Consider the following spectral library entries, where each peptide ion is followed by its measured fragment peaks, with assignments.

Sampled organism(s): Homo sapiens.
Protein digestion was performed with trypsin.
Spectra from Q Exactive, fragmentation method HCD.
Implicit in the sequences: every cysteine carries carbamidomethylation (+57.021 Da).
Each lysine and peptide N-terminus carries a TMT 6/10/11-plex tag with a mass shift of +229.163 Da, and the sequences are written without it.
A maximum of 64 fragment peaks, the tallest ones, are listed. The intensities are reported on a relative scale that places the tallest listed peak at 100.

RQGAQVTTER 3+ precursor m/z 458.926
141.065	5	?
158.092	12	y1-NH3
167.056	48	?
175.119	100	y1
183.113	8	?
193.640	8	b1++
221.084	5	?
225.043	53	?
226.118	8	?
227.022	7	?
230.170	43	cleaved tag
239.095	52	?
248.181	24	?
249.155	12	b2-NH3++
260.309	5	?
269.124	8	?
277.666	12	b3-NH3++
287.134	6	y2-NH3
295.104	6	?
298.175	8	?
299.062	44	?
307.700	11	?
313.186	7	b4-NH3++
321.697	6	b4++
330.212	9	?
331.219	9	?
344.250	6	?
358.189	6	y6-H2O++
369.245	21	?
371.729	65	?
376.276	9	?
377.209	6	?
383.065	7	?
385.727	64	b5++
386.272	8	b1
388.238	10	?
394.230	10	?
405.210	22	y3
421.264	24	?
435.261	13	b6++
462.233	6	?
471.786	22	?
476.780	26	b7-H2O++
485.786	28	b7++
490.319	6	?
505.295	7	?
506.257	59	y4
514.797	6	?
522.312	9	?
527.303	13	b8-H2O++
536.310	6	b8++
554.323	52	b3-NH3
597.365	7	?
600.827	26	b9++
605.326	41	y5
609.325	20	?
609.830	32	?
625.359	42	b4-NH3
716.357	10	y6-NH3
733.384	24	y6
743.369	8	?
753.422	36	b5-NH3
770.448	9	b5
861.450	8	y8
Probability: 99%

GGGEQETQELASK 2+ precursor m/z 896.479
138.055	6	?
140.916	3	?
176.160	3	?
186.153	5	?
188.160	5	?
202.984	3	?
202.996	3	?
230.113	3	internal TQ
230.170	100	cleaved tag
258.816	4	?
287.191	8	b1
291.443	4	?
344.213	8	b2
376.275	46	y1
382.949	4	?
463.307	39	y2
502.280	17	a4
530.277	37	b4
534.345	47	y3
558.264	6	?
630.340	7	a5
647.429	23	y4
651.572	4	?
658.336	30	b5
687.264	4	?
699.468	5	?
735.399	5	?
759.382	17	a6
776.470	10	y5
787.377	37	b6
860.433	5	a7
887.472	21	precursor-H2O++
888.428	18	b7
904.528	21	y6
1005.580	21	y7
1016.484	9	b8
1117.517	12	?
1134.620	9	y8
1145.525	46	b9
1258.614	28	b10
1262.674	6	y9
1329.652	30	b11
1416.687	10	b12
1455.828	6	?
1505.769	15	y12
1562.776	7	?
1617.810	7	?
1633.809	8	?
1634.830	34	?
1637.829	27	?
1671.921	6	?
Probability: 99%

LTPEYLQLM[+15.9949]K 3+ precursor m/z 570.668
120.081	6	?
136.076	54	imm Y
159.091	3	?
176.159	1	?
180.102	3	?
183.149	4	?
193.142	2	?
196.144	3	?
197.128	5	?
199.108	2	internal TP
214.155	1	internal LQ-CO
225.123	3	?
227.102	4	internal PE
230.160	6	?
230.170	41	cleaved tag
242.149	7	internal LQ
248.180	9	?
249.159	4	?
253.092	1	?
257.182	3	?
273.212	2	?
286.702	1	y3-CH4SO++
315.259	10	a1
318.700	3	y3++
325.186	2	?
341.726	3	?
342.218	3	?
343.254	25	b1
372.157	1	?
373.725	5	?
375.272	2	?
376.275	47	y1
389.755	2	?
400.275	6	?
416.306	5	a2
426.292	4	b2-H2O
431.281	1	?
432.288	4	?
444.301	46	b2
459.312	51	y2-CH4SO
475.342	3	?
477.324	4	?
487.308	3	?
523.310	19	y2
523.344	2	b3-H2O
572.396	36	y3-CH4SO
586.411	6	?
590.409	3	?
636.394	14	y3
642.401	18	a4
652.384	1	b4-H2O
669.397	3	?
670.397	100	b4
682.441	3	?
683.428	19	?
700.456	13	y4-CH4SO
747.426	4	y4-NH3
764.451	5	y4
805.465	26	a5
815.449	3	b5-H2O
833.459	54	b5
918.547	5	a6
946.544	12	b6
1074.604	4	b7
Probability: 99%

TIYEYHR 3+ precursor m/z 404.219
120.081	6	?
136.076	100	imm Y
156.077	2	?
156.593	3	y2++
157.108	2	y1-H2O
158.092	11	y1-NH3
173.150	3	?
175.119	57	y1
176.160	2	?
186.153	2	?
188.160	3	?
219.655	3	?
230.170	52	cleaved tag
235.119	2	?
238.124	6	y3++
248.034	3	?
248.181	49	?
251.151	2	?
252.146	3	?
272.192	2	?
273.135	2	internal YH-CO
278.125	2	?
284.103	3	?
286.151	3	?
287.191	10	?
293.640	3	y4-H2O++
295.151	8	y2-NH3
301.129	11	internal YH
301.244	3	?
303.223	24	a1
312.178	23	y2
313.208	5	?
322.188	2	?
323.735	3	?
329.238	13	?
330.196	5	?
330.235	3	?
331.218	69	b1
332.592	3	?
341.597	2	?
348.245	7	?
359.213	6	?
365.238	5	?
371.168	2	?
376.276	14	?
393.234	8	?
400.276	3	?
416.307	19	a2
426.290	9	b2-H2O
430.171	2	internal EYH
444.302	72	b2
445.242	14	?
447.313	8	?
459.239	13	?
466.298	10	?
475.241	31	y3
506.317	2	?
529.344	2	?
579.371	7	a3
586.273	11	y4-H2O
604.284	20	y4
607.365	17	b3
736.407	9	b4
767.348	9	y5
Probability: 99%

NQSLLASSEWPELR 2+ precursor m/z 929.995
138.055	13	?
156.113	5	?
158.093	12	y1-NH3
159.092	39	imm W
173.149	6	?
175.119	72	y1
176.160	9	?
188.160	4	?
199.108	11	internal PE-CO
227.103	32	internal PE
230.171	100	cleaved tag
248.181	13	?
271.177	19	y2-NH3
288.203	98	y2
316.219	17	a1
340.187	17	internal PEL
344.214	73	b1
361.241	13	?
376.275	6	?
393.240	12	?
444.278	39	a2
454.266	12	b2-H2O
472.273	54	b2
497.273	59	y4-NH3
514.299	37	y4
531.309	19	a3
541.295	5	b3-H2O
542.278	4	b3-NH3
559.305	67	b3
644.393	25	a4
654.377	15	b4-H2O
666.327	5	?
672.389	77	b4
683.353	16	y5-NH3
700.379	89	y5
785.474	72	b5
856.509	52	b6
916.449	10	y7
920.992	14	precursor-H2O++
921.487	39	precursor-NH3++
943.545	20	b7
1003.484	29	y8
1012.565	18	b8-H2O
1030.577	12	b8
1074.522	46	y9
1131.620	13	a9
1141.608	21	b9-H2O
1142.597	10	b9-NH3
1159.617	61	b9
1187.608	42	y10
1300.688	31	y11
1317.706	12	a10
1345.696	16	b10
1387.722	28	y12
1497.740	5	?
1498.761	6	y13-NH3
1515.781	28	y13
1571.795	5	b12
1629.818	27	?
1683.845	6	?
1684.843	13	?
1687.851	6	?
1700.863	39	?
1701.862	77	?
Probability: 99%